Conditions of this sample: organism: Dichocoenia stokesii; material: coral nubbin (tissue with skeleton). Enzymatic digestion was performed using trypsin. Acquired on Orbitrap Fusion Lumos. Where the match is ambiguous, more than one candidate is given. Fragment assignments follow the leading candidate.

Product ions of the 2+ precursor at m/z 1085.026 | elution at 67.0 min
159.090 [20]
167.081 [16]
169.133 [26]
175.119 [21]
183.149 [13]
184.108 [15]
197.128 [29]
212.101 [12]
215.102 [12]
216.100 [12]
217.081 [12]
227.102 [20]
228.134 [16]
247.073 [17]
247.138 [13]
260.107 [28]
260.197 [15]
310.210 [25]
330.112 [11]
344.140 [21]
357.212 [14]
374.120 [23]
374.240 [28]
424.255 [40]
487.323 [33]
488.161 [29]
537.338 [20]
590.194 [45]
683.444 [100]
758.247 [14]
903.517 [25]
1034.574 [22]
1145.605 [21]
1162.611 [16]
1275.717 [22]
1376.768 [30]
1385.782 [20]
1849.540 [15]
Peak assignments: 260.20 y2, 374.24 y3, 487.32 y4, 683.44 y6, 903.52 y8, 1034.57 y9, 1162.61 y10, 1275.72 y11, 1376.77 y12, 260.11 b2, 357.21 y3-NH3, 1145.61 y10-NH3, 374.12 b3-NH3, 488.16 b4-H2O, 590.19 b5-NH3, 169.13 int(PV-CO), 197.13 int(PV), 217.08 int(DT), 228.13 int(LN), 247.07 int(MD), 310.21 int(PVL), 424.26 int(PVLN), 537.34 int(PVLNI), 159.09 imm W
Ranked matches:
- QMMDTWTLQMGYPVLNIK [probable]
Calculated mass: 2168.0468 Da | Backbone bonds with an ion: 10 of 17 | Observed mass: 2168.037 Da